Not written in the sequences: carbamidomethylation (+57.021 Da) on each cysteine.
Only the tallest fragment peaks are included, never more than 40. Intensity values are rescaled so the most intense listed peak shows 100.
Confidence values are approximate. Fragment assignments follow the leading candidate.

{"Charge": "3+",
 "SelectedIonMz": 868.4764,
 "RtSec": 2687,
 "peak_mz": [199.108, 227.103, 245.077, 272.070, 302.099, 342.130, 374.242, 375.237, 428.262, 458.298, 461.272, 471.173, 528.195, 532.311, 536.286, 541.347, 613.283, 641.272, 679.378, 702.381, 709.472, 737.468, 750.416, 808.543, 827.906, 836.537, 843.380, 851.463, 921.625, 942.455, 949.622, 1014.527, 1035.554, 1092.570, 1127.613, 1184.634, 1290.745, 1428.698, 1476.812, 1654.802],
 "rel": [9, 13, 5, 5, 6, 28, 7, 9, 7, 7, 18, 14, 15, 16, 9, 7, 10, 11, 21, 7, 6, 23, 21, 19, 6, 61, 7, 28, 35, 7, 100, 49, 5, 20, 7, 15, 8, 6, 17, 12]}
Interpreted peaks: 374.24 = y3, 461.27 = y4, 532.31 = y5, 679.38 = y6, 750.42 = y7, 851.46 = y8, 1014.53 = y9, 1127.61 = y10, 1184.63 = y11, 1428.70 = y13, 1654.80 = y15, 827.91 = y15^2, 428.26 = b4, 541.35 = b5, 737.47 = b7, 836.54 = b8, 949.62 = b9, 1290.75 = b12, 1476.81 = b14, 709.47 = a7, 808.54 = a8, 921.63 = a9, 199.11 = internal-PE-CO, 227.10 = internal-PE, 245.08 = internal-ED, 302.10 = internal-DEG, 342.13 = internal-PED, 471.17 = internal-PEDE, 528.20 = internal-PEDEG
Hits:
1. ASLRIPVVLPEDEGIYTAFASNIK | 99%
Mass error: +2.6 ppm
Matched intensity: 86%
Neutral mass: 2602.407 Da

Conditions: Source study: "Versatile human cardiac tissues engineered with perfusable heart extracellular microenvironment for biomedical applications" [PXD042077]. The analysed material came from Sus scrofa domesticus. Sample details: material: decellularized heart extracellular matrix hydrogel. The protease used was trypsin. Instrument: Q Exactive HF; fragmentation: HCD.